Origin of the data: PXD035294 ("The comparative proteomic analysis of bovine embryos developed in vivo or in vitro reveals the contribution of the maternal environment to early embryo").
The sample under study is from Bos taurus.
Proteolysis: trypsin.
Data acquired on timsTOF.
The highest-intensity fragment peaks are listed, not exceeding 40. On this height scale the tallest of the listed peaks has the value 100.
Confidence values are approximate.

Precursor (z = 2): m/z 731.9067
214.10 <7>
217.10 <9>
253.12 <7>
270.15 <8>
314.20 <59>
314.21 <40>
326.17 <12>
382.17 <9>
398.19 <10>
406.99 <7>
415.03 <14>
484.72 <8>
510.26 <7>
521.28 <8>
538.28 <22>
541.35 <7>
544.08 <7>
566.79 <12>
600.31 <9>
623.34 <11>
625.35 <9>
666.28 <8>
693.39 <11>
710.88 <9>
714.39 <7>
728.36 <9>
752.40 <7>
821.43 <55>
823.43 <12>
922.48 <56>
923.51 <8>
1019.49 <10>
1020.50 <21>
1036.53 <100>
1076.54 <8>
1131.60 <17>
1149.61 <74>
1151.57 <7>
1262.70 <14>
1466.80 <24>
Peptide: SLIINTSPVEVYK
Confidence: 99%
Next best: -
Molecular formula: C67H111N15O21
Mass error: -6.2 ppm
Intensity explained: 60%
Bond coverage: 6 of 12
Protein: IQ motif containing GTPase activating protein 2 (IQGAP2, A0AAA9TLU6)
Location: 1001-1013
Taxon: Bos taurus
Peaks accounted for:
214.10 <7> = ?
217.10 <9> = ?
253.12 <7> = ?
270.15 <8> = ?
314.20 <59> = b3
314.21 <40> = ?
326.17 <12> = ?
382.17 <9> = ?
398.19 <10> = ?
406.99 <7> = ?
415.03 <14> = ?
484.72 <8> = ?
510.26 <7> = y9-NH3++
521.28 <8> = ?
538.28 <22> = y4
541.35 <7> = ?
544.08 <7> = ?
566.79 <12> = y10-NH3++
600.31 <9> = ?
623.34 <11> = y11-NH3++
625.35 <9> = b6-NH3
666.28 <8> = ?
693.39 <11> = ?
710.88 <9> = ?
714.39 <7> = ?
728.36 <9> = ?
752.40 <7> = ?
821.43 <55> = y7
823.43 <12> = ?
922.48 <56> = y8
923.51 <8> = ?
1019.49 <10> = y9-NH3
1020.50 <21> = ?
1036.53 <100> = y9
1076.54 <8> = ?
1131.60 <17> = y10-H2O
1149.61 <74> = y10
1151.57 <7> = ?
1262.70 <14> = y11
1466.80 <24> = ?